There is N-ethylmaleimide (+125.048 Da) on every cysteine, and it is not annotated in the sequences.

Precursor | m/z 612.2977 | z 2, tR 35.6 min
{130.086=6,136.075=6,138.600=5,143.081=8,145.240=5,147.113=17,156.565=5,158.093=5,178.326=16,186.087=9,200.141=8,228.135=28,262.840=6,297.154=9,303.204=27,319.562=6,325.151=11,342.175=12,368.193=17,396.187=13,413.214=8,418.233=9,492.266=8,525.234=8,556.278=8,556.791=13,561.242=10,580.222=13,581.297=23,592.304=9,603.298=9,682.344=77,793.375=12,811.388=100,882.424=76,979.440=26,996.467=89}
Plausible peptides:
  GGLNAETYDGVK: firm
Modified residues: none
Molecular formula: C52H82N14O20
Error: -1.7 ppm
Intensity explained: 81%
Cleavages seen: 8 of 11
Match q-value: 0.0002
Residues whose order the peaks leave open: G1-L3, G10-V11
Identified fragments:
130.086  y1-NH3
136.075  imm(Y)
147.113  y1
158.093  NA-CO internal
186.087  NA internal
200.141  a3
228.135  b3
303.204  y3
325.151  b4-NH3
342.175  b4
396.187  b5-NH3
413.214  b5
418.233  y4
525.234  b6-NH3
581.297  y5
603.298  parent-H2O²⁺
682.344  y6
793.375  y7-H2O
811.388  y7
882.424  y8
979.440  y9-NH3
996.467  y9

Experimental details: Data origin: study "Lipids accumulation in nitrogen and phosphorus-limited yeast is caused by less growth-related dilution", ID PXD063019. Species listed for the study: Yarrowia lipolytica and Rhodotorula toruloides. The protease used was trypsin. Frag. method: HCD.